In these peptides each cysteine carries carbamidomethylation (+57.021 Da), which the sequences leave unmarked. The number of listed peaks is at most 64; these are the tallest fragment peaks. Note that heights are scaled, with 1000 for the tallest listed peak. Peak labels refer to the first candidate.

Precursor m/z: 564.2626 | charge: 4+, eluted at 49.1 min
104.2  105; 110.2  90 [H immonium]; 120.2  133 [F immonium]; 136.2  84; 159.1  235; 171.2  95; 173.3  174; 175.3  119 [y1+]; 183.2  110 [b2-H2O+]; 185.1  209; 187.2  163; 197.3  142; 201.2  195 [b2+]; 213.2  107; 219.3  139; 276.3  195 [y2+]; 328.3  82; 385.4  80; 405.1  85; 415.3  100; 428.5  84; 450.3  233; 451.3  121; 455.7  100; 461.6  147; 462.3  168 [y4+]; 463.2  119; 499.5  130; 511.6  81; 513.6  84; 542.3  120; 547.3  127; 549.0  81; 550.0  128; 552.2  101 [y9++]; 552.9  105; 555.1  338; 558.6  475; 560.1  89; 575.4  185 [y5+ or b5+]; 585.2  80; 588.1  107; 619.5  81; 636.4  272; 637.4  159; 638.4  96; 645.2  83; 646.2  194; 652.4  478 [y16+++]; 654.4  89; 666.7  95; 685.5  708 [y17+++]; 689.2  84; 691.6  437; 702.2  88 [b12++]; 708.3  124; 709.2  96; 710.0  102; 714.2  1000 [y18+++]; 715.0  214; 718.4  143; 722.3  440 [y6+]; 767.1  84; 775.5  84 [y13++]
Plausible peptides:
1. ISVCDEDKFGHNEFIGETR as its M+1 isotope - low, 50%
2. ISVCDEDKFGHN[Deamidated]EFIGETR - very low, 35%
Protein: Rabphilin-3A (Rph3a, P47708)
Location: 467-485
Taxon: Mus musculus

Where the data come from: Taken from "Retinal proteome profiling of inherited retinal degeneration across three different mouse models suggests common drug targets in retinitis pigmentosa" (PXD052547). Sampled organism(s): Mus musculus. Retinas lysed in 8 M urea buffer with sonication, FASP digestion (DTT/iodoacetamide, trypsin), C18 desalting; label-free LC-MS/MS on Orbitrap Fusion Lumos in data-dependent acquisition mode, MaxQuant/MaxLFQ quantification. Sample conditions: material: retina; genotype: RhoP23H/WT heterozygous; health: retinitis pigmentosa model (autosomal dominant). The digesting enzyme was trypsin. MS2 spectra: HCD, acquired on Orbitrap Fusion Lumos. Fragment masses are of low resolution, good to about 0.5 m/z.